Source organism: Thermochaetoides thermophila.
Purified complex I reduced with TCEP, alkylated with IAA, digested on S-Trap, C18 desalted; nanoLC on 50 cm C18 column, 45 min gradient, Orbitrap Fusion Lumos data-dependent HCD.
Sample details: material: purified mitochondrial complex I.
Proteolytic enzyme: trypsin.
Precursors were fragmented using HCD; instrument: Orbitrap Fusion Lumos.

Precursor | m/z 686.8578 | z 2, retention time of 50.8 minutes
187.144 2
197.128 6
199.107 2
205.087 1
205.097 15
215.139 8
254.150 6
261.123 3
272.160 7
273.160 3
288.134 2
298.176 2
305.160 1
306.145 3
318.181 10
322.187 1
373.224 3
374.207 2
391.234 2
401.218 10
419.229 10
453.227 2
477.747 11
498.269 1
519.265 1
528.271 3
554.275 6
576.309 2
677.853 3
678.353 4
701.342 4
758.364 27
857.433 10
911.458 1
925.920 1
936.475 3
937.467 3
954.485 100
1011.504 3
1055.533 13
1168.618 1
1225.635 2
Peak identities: 322.19 y2, 453.23 y3, 554.28 y4, 701.34 y5, 758.36 y6, 857.43 y7, 954.49 y8, 477.75 y8^2+, 1055.53 y9, 528.27 y9^2+, 1168.62 y10, 1225.64 y11, 205.10 b2, 318.18 b3, 419.23 b4, 305.16 y2-17, 936.48 y8-18, 937.47 y8-17, 519.27 y9-18^2+, 401.22 b4-18, 498.27 b5-18, 391.23 a4, 677.85 precursor-18^2+, 187.14 internal LT-28, 197.13 internal PV, 199.11 internal TP, 215.14 internal LT, 254.15 internal PVG, 272.16 internal GLT, 288.13 internal GFT-18, 298.18 internal TPV, 306.15 internal GFT, 678.35 precursor-18^2+ isotope
Candidate: FGLTPVGFTMFR
ID confidence: 99%
Other candidates: nothing close
Modifications: none | Monoisotopic mass: 1371.7009 Da | Mass error: +0.1 ppm | Share of listed intensity explained: 93% | Source protein: Large ribosomal subunit protein mL38 (CTHT_0028920, G0S7V2) | Neutral mass: 1371.701 Da